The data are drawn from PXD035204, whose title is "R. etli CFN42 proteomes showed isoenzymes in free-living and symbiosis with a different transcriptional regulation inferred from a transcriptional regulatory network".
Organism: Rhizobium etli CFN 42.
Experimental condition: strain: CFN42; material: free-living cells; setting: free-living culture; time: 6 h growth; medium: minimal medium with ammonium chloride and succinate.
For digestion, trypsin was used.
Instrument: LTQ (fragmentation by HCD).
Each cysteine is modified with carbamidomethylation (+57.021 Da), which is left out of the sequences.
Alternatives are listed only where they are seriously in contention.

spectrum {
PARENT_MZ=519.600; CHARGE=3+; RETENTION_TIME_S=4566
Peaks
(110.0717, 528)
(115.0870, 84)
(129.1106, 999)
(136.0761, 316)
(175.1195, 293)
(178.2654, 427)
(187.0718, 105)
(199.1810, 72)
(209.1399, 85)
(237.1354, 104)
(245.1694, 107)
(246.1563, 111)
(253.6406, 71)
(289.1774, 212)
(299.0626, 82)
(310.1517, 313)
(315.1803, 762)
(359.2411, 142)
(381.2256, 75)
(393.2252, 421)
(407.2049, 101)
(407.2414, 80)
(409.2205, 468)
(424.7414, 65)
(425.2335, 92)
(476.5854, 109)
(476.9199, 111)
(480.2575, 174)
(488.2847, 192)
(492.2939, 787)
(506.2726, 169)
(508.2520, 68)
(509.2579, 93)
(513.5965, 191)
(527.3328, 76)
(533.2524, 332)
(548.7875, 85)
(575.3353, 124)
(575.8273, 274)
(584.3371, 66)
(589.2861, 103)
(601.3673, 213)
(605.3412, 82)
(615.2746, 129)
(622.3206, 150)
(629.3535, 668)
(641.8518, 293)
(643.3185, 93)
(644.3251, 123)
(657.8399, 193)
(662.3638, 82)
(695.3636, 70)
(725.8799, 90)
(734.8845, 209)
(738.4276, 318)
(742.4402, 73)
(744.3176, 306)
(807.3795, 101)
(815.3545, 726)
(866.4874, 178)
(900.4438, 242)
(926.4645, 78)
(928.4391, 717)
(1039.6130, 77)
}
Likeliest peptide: ERAEEEAIHVFAR
Estimated probability: 0.99
Runners-up: none close
Theoretical neutral mass: 1555.7743 Da; Bonds covered: 9 of 12; Source protein: Small ribosomal subunit protein bS1 (RHE_CH00891, Q2KBT4); Species: Rhizobium etli; Precursor neutral mass: 1555.778 Da; Order taken from the database: R2-E5
Fragment matches: H immonium at 110.0717 | y1 at 175.1195 | internal HV-CO at 209.1399 | internal HV at 237.1354 | y2 at 246.1563 | y5++ at 315.1803 | y3 at 393.2252 | y7++ at 407.2414 | y12+++ at 476.5854 | y12+++ isotope at 476.9199 | y4 at 492.2939 | precursor-H2O+++ at 513.5965 | b9++ at 533.2524 | b5 at 615.2746 | y5 at 629.3535 | y6 at 742.4402 | b6 at 744.3176 | b7 at 815.3545 | a8 at 900.4438 | b8 at 928.4391